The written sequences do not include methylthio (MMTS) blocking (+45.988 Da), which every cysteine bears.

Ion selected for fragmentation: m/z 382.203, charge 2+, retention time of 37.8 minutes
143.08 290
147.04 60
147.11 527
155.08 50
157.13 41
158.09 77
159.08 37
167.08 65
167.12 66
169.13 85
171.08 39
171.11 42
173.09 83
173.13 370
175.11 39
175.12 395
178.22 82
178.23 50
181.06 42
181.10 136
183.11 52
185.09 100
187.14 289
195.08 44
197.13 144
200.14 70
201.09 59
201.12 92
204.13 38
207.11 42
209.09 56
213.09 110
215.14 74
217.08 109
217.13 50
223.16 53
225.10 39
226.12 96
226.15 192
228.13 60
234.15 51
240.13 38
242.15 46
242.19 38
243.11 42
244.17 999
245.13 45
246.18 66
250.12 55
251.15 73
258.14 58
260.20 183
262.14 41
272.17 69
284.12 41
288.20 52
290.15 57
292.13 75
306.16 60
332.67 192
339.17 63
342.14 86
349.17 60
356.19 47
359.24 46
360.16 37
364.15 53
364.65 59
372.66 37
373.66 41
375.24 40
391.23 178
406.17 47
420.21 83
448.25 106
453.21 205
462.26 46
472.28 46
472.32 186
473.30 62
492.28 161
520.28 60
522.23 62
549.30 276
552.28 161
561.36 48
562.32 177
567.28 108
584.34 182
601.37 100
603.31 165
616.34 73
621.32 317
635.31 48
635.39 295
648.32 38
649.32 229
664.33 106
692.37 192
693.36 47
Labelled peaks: y1 +K at 147.11 | y2 +P at 244.17 | y3 +F at 391.23 | y4 +T at 492.28 | y5 +E at 621.32 | b2 +AA at 143.08 | y2-H2O at 226.15 | y5-H2O at 603.31
Rank 1: AAETFPK - 0.99
Mods: none; Elemental formula: C35H54N8O11; Bond coverage: 5 of 6; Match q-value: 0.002; Order taken from the database: none

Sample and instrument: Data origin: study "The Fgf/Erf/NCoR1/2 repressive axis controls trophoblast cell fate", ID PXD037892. This one is from Mus musculus. Experimental condition: strain: TSGFP trophoblast stem cell line; material: trophoblast stem cells; genotype: Tbl1x-3xFlag overexpression; treatment: PD0325901; dose: 3 µM; extract: anti-FLAG co-immunoprecipitation of nuclear extract, on-bead digest; method: Orbitrap Fusion Lumos. The digest was prepared with trypsin. Spectra were acquired by HCD fragmentation.